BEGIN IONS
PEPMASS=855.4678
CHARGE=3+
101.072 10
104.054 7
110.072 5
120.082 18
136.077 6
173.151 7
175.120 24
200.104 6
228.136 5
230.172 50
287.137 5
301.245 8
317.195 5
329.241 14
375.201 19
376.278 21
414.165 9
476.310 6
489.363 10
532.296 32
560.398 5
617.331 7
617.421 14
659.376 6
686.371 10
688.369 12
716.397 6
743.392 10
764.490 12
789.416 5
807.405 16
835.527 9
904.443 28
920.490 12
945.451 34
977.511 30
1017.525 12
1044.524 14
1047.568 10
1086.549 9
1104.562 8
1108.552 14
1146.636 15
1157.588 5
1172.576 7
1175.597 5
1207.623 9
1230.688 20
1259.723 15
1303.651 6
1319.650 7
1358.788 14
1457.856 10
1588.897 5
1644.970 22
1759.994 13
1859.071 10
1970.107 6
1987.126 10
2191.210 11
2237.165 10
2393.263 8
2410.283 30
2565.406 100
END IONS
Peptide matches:
- [+229.1629]-C[+57.0215]NIATDISAQVAQQAFGALK[+229.1629] (confident)
Mods: a TMT 6/10/11-plex tag on the N-terminus, carbamidomethylation on C1 and a TMT 6/10/11-plex tag on K20 | Backbone bonds with an ion: 14 of 19 | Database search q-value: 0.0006 | Protein match: Acetoin:2,6-dichlorophenolindophenol oxidoreductase subunit beta (acoB, P27746) | Protein positions: 276-295 | Species: Cupriavidus necator | Observed mass: 2563.382 Da | Order not shown by the fragments: C1-I3, V11-Q14
Annotation: intact tag (230.172), b6 (904.443), y1 (376.278), imm. F (120.082), y4 (617.421), b4 (688.369), y5 (764.490), b7 (1017.525), y2 (489.363), imm. Q (101.072), b8-H2O (1086.549), y6 (835.527), b8 (1104.562), b3 (617.331), b10 (1303.651), b5 (789.416), b9 (1175.597), int. SAQ (287.137), y3 (560.398), b9-H2O (1157.588)

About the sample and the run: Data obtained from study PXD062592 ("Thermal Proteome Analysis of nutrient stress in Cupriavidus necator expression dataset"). The sample was sourced from Cupriavidus necator H16. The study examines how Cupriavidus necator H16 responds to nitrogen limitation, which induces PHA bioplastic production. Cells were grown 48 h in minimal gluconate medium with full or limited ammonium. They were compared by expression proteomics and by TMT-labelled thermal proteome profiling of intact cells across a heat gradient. Recorded for this sample: strain: H16; material: cells. The peptides come from proteins digested with trypsin. Instrument: Q Exactive. Fragments with a clear isotope pattern were recalculated as singly charged ions.